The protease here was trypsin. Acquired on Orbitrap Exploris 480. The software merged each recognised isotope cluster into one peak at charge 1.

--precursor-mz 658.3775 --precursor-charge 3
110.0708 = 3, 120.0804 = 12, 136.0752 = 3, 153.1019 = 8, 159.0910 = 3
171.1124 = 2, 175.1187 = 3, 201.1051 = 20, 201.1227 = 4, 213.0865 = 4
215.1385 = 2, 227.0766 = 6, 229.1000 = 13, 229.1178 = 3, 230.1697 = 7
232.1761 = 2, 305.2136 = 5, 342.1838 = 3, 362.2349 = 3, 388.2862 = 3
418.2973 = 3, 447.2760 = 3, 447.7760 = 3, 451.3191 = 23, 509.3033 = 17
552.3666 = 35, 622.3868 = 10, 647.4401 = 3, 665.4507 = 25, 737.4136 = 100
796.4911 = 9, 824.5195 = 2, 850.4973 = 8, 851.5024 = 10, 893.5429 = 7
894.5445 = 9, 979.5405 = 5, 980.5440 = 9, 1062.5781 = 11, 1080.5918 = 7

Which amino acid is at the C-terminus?
K, lysine.

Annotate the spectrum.
451.3191: y1+ +K(tmtpro), 552.3666: y2+ +T, 665.4507: y3+ +L, 796.4911: y4+ +M, 893.5429: y5+ +P, 447.2760: y5++, 362.2349: b1+ +(tmtpro)-G, 509.3033: b2+ +F, 622.3868: b3+ +I, 737.4136: b4+ +D, 850.4973: b5+ +I, 979.5405: b6+ +E, 1080.5918: b7+ +T, 647.4401: y3-H2O+, 1062.5781: b7-H2O+, 201.1051: int(PM-CO), 201.1227: int(ID-CO), 215.1385: int(LT), 229.1000: int(PM), 229.1178: int(ID), 342.1838: int(PML), 120.0804: Imm-F, 305.2136: intact tag

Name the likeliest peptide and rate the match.
(tmtpro)-GFIDIETPMLTK(tmtpro)
Posterior probability: 0.99

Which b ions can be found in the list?
b1, b2, b3, b4, b5, b6 and b7.